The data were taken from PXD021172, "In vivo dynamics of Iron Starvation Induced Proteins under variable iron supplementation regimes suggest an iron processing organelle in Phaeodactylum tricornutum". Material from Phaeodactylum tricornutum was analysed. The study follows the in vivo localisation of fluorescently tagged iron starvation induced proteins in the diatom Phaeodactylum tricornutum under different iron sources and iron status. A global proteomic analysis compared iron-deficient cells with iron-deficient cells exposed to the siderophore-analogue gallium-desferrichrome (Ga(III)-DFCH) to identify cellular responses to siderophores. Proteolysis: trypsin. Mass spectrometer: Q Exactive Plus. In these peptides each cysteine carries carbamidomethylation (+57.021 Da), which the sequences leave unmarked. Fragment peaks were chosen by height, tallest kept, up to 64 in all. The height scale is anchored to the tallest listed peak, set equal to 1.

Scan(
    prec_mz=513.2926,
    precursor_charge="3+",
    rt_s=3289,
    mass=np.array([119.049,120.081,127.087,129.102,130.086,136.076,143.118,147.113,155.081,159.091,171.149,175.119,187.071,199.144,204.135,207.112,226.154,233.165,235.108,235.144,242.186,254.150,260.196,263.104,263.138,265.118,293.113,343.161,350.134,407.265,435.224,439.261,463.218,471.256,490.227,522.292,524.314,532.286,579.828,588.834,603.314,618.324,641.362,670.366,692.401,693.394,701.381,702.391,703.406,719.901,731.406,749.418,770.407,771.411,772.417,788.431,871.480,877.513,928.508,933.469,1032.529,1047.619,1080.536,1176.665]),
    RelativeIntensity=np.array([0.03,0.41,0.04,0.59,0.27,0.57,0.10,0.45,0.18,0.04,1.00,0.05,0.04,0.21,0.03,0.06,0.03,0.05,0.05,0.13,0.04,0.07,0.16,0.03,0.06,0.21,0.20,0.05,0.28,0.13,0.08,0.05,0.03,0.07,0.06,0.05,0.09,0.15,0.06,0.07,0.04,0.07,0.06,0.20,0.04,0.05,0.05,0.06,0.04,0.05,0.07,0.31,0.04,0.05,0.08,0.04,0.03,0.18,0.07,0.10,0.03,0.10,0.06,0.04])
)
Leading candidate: VVYEGLKGGLDFLK
Chance of being right: 99%
Other candidates: none
Chemical formula: C73H116N16O20; Protein match: Ribulose bisphosphate carboxylase large chain (rbcL, Q9TK52); Species: Phaeodactylum tricornutum; Measured neutral mass: 1536.856 Da
Identified fragments:
* 171.149 = a2
* 129.102 = y1-18
* 136.076 = Y immonium
* 147.113 = y1
* 120.081 = F immonium
* 749.418 = y7
* 350.134 = YEG internal
* 130.086 = y1-17
* 199.144 = b2
* 265.118 = YE-28 internal
* 670.366 = y12^2
* 293.113 = YE internal
* 877.513 = y8
* 260.196 = y2
* 407.265 = y3
* 235.144 = VY-28 internal
* 1047.619 = y10
* 524.314 = y10^2
* 772.417 = b7-17
* 731.406 = y7-18
* 588.834 = y11^2
* 579.828 = y11-18^2
* 263.138 = VY internal
* 719.901 = y13^2
* 439.261 = y8^2
* 522.292 = y4
* 343.161 = GGLD internal
* 235.108 = DF-28 internal
* 242.186 = y2-18
* 692.401 = y6
* 187.071 = EG internal
* 1176.665 = y11
* 204.135 = y3^2
* 463.218 = YEGL internal
* 263.104 = DF internal